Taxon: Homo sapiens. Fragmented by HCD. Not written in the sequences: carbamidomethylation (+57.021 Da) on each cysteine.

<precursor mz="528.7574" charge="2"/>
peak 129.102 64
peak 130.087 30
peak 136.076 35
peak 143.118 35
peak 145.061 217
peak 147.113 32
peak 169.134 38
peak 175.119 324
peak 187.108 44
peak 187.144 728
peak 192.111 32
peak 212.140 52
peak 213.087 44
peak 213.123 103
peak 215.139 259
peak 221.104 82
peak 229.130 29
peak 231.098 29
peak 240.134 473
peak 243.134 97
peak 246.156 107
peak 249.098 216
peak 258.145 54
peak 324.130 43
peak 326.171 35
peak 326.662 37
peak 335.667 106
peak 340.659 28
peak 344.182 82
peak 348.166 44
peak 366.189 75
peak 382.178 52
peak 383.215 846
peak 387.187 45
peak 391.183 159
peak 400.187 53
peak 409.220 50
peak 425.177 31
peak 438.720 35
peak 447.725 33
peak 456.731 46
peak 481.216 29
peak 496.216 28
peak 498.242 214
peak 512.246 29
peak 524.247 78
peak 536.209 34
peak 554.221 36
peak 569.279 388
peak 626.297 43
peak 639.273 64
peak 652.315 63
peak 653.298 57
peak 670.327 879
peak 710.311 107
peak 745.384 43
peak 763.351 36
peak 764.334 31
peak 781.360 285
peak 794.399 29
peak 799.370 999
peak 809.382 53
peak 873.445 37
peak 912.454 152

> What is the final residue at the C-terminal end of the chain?
Arginine, written R.

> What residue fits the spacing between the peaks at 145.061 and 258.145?
A residue mass of 113.084, that of leucine or isoleucine (L/I), matches the observed gap of 113.084.

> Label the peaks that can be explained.
175.119 is y1, 246.156 is y2, 383.215 is y3, 498.242 is y4, 569.279 is y5, 670.327 is y6, 335.667 is y6^2, 799.370 is y7, 400.187 is y7^2, 912.454 is y8, 456.731 is y8^2, 145.061 is b1, 258.145 is b2, 387.187 is b3, 229.130 is y2-17, 366.189 is y3-17, 481.216 is y4-17, 652.315 is y6-18, 653.298 is y6-17, 326.662 is y6-18^2, 781.360 is y7-18, 391.183 is y7-18^2, 447.725 is y8-18^2, 240.134 is b2-18, 213.087 is int(ET-18), 215.139 is int(IE-28), 231.098 is int(ET), 243.134 is int(IE), 324.130 is int(ADH), 326.171 is int(IET-18), 344.182 is int(IET), 425.177 is int(TADH)

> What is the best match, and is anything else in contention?
[Carbamyl]-TIETADHAR, very strong, 99%